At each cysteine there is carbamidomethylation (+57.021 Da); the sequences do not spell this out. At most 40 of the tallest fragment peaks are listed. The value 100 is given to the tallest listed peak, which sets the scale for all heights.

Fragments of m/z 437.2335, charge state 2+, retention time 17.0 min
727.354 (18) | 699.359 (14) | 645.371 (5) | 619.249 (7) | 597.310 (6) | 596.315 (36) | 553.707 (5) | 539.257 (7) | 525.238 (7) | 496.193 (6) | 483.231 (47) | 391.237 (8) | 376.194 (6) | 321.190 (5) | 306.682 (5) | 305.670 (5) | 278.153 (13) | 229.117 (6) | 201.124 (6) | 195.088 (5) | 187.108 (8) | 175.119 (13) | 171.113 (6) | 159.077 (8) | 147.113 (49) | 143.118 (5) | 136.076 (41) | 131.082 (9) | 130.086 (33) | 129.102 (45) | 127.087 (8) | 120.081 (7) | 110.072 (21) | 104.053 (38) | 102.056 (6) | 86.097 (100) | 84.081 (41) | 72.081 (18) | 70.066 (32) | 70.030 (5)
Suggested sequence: RNPDLMK
Reliability: 0.90
Chemical formula: C36H64N12O11S
Theoretical neutral mass: 872.4538 Da
Mass error: -1.6 ppm
Bonds covered: 3 of 6
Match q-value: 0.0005
Matched peaks: {"Imm-P": 70.066, "Imm-K-NH3": 84.081, "Imm-L/I": 86.097, "Imm-M": 104.053, "y1-H2O": 129.102, "y1-NH3": 130.086, "y1": 147.113, "internal DL-CO": 201.124, "internal DL": 229.117, "y2": 278.153, "y3": 391.237, "b4": 483.231, "b5": 596.315, "a6": 699.359, "b6": 727.354}

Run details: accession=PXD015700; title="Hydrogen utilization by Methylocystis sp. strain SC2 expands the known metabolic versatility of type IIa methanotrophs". Sample source (organism): Methylocystis hydrogenophila. Sample conditions: strain: SC2; material: cells. The peptides come from proteins digested with trypsin. MS/MS acquired on Q Exactive.